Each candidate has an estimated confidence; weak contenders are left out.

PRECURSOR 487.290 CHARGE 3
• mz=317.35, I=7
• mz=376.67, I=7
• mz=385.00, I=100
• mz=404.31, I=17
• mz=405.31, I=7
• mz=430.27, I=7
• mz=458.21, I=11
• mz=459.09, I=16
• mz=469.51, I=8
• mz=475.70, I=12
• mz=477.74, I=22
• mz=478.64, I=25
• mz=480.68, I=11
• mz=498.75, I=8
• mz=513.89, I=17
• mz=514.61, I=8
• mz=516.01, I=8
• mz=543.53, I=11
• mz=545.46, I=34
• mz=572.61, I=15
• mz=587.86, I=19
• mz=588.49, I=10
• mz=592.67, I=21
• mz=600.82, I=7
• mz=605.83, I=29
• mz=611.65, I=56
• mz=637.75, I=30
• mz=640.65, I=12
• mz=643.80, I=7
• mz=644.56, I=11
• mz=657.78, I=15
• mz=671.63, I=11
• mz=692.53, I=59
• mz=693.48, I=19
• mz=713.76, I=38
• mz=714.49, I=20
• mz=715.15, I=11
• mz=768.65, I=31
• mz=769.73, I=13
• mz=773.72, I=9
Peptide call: KLSSEFPQLLGIK
Probability correct: 0.99
PTMs: none | Calculated mass: 1458.8446 Da | Matched intensity: 41% | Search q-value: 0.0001 | Measured neutral mass: 1458.848 Da | Order not fixed by the main ion series: K1-E5, G11-K13
Fragment matches: 317.35 y3; 385.00 y7++; 516.01 b9++; 543.53 y5; 545.46 b5; 572.61 b10++; 657.78 b12++ or y12-H2O++; 671.63 y6; 692.53 b6; 693.48 b6 13C; 768.65 y7; 769.73 y7 13C

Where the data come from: This one is from Selaginella moellendorffii. Experimental condition: run type: fraction series; material: green tissue; extract: native protein extract, size exclusion chromatography; fraction: SEC fraction 26. The protease used was trypsin. The instrument used was Orbitrap Fusion Lumos. Fragment tolerance: 0.5 m/z.